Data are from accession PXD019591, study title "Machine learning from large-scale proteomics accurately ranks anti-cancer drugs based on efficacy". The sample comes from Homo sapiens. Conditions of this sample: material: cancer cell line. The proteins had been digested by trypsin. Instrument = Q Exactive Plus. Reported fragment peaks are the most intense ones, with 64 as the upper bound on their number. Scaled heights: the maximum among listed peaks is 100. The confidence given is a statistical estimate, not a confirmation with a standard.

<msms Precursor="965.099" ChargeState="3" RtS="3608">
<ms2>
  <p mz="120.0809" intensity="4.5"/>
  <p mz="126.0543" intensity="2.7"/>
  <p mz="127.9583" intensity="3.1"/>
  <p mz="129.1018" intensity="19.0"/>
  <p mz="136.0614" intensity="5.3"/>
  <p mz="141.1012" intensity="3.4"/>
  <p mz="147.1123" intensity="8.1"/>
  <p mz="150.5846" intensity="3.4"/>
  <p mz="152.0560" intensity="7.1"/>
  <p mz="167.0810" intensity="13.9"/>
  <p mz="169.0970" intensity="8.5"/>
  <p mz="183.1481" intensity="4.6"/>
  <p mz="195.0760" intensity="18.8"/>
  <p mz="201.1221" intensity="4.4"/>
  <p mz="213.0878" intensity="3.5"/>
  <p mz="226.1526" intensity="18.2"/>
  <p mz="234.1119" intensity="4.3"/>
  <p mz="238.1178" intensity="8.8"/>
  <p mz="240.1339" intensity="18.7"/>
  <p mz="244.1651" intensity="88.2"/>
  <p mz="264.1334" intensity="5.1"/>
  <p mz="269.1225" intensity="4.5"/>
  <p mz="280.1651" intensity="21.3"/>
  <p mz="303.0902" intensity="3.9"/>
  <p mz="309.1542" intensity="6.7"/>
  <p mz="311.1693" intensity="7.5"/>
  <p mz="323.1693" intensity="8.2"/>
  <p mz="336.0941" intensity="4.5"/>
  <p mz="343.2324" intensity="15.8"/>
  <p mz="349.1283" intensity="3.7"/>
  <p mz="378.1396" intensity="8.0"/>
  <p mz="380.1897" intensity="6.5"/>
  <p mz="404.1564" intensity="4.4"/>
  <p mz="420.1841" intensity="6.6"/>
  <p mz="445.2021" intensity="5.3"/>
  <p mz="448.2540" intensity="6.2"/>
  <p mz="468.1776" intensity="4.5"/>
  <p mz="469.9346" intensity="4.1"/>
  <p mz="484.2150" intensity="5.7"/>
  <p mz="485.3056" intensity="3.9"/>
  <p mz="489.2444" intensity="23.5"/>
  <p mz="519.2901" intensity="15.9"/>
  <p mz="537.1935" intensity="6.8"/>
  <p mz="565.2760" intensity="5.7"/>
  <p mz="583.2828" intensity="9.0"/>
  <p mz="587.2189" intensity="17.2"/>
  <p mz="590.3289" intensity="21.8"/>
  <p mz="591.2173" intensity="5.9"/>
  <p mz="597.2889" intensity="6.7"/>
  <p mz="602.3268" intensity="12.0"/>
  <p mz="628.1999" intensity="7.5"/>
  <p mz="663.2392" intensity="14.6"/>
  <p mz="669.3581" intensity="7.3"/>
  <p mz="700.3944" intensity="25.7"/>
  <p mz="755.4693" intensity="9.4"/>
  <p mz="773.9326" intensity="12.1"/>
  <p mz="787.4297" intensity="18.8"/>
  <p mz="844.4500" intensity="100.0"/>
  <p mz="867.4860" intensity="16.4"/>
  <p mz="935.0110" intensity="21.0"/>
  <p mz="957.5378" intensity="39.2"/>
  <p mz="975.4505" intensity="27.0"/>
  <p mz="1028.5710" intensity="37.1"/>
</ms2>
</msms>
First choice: TENGTC[Carbamidomethyl]PS[Phospho]PPQPLS[Phospho]PAAALGSGSAAAVPK
Certainty: 85%
Mods: carbamidomethylation on C6, phosphorylation on S8 and phosphorylation on S14; Chemical formula: C116H191N33O47P2S; Monoisotopic mass: 2892.2766 Da; Intensity explained: 59%; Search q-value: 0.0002; Taxon: Homo sapiens; Order not fixed by the main ion series: T1-C6, P7-A17, G22-A24
Annotated peaks: 129.1018 = y1-H2O, 141.1012 = int. PA-CO, 147.1123 = y1, 169.0970 = int. PA, 213.0878 = b2-H2O, 226.1526 = y2-H2O, 240.1339 = int. PAA, 244.1651 = y2, 311.1693 = int. PAAA, 323.1693 = int. PPQ, 336.0941 = int. S[Phospho]PA, 343.2324 = y3, 378.1396 = int. PLS[Phospho], 485.3056 = y5, 587.2189 = int. PS[Phospho]PPQ, 663.2392 = b6, 700.3944 = y8, 773.9326 = y18-H3PO4(2+), 787.4297 = y9, 844.4500 = y10, 935.0110 = y21-H3PO4(2+), 957.5378 = y11, 1028.5710 = y12